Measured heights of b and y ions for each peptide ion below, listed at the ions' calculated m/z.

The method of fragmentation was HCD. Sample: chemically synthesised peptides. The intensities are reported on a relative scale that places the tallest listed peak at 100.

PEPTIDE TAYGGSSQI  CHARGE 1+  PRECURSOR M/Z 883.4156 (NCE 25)
173.092 3 b2
260.160 19 y2
336.155 7 b3
347.193 15 y3
393.177 6 b4
434.225 9 y4
450.198 13 b5
491.246 20 y5
537.230 27 b6
548.267 52 y6
624.262 19 b7
711.331 100 y7
752.321 54 b8
782.368 5 y8

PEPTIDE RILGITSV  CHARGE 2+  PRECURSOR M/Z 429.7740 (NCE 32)
118.086 58 y1
205.118 98 y2
270.192 5 b2
306.166 7 y3
327.719 7 b6 2+
383.277 12 b3
440.298 100 b4
553.382 99 b5
654.430 57 b6
741.462 33 b7

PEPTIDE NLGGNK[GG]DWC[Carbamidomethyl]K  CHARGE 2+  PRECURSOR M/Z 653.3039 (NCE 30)
147.113 12 y1
228.134 28 b2
285.156 6 b3
307.143 19 y2
342.177 2 b4
456.220 2 b5
482.719 7 y6 2+
493.223 17 y3
511.230 13 y7 2+
539.740 23 y8 2+
596.282 24 y9 2+
608.250 17 y4
813.385 5 b7
850.388 9 y5
964.431 10 y6
1021.452 20 y7
1078.474 100 y8
1159.495 2 b9
1191.557 2 y9

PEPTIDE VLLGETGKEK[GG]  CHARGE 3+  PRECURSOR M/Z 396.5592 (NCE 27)
213.160 45 b2
326.244 3 b3
338.685 5 y5 2+
383.265 3 b4
403.206 5 y6 2+
431.717 5 y7 2+
488.259 24 y8 2+
518.293 16 y3
544.801 3 y9 2+
575.315 40 y4
676.362 54 y5
805.405 37 y6
862.427 100 y7
975.511 4 y8

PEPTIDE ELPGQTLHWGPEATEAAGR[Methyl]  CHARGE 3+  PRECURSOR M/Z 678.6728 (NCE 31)
189.135 3 y1
243.134 13 b2
246.156 4 y2
309.664 3 y6 2+
317.193 7 y3
388.230 20 y4
458.230 17 y9 2+
486.741 2 y10 2+
517.273 17 y5
579.781 6 y11 2+
618.321 24 y6
648.310 19 y12 2+
689.358 17 y7
704.852 4 y13 2+
755.376 12 y14 2+
818.400 7 y8
819.405 9 y15 2+
847.916 35 y16 2+
859.413 2 b16 2+
896.442 100 y17 2+
915.453 17 y9
972.474 41 y10
1158.554 20 y11
1295.613 7 y12

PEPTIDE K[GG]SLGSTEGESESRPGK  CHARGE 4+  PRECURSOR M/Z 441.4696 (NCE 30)
147.113 8 y1
272.664 16 y5 2+
301.187 21 y3
330.177 17 b2
337.185 9 y6 2+
380.701 38 y7 2+
443.261 14 b3
445.222 9 y8 2+
457.288 8 y4
473.733 100 y9 2+
500.283 16 b4
502.238 6 b9 2+
538.254 49 y10 2+
544.320 49 y5
587.315 21 b5
588.778 21 y11 2+
632.294 13 y12 2+
660.805 18 y13 2+
673.363 18 y6
688.362 9 b6
717.347 8 y14 2+
760.395 73 y7
889.437 11 y8
946.459 21 y9

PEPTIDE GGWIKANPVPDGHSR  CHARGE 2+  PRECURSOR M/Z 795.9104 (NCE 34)
175.119 13 y1
262.151 3 y2
301.130 100 b3
414.214 12 b4
456.231 66 y4
589.307 27 y11 2+
613.346 25 b6
645.849 8 y12 2+
668.311 54 y6
727.389 17 b7
767.379 8 y7
864.432 93 y8
923.510 7 b9
978.475 55 y9
1049.512 80 y10
1177.607 38 y11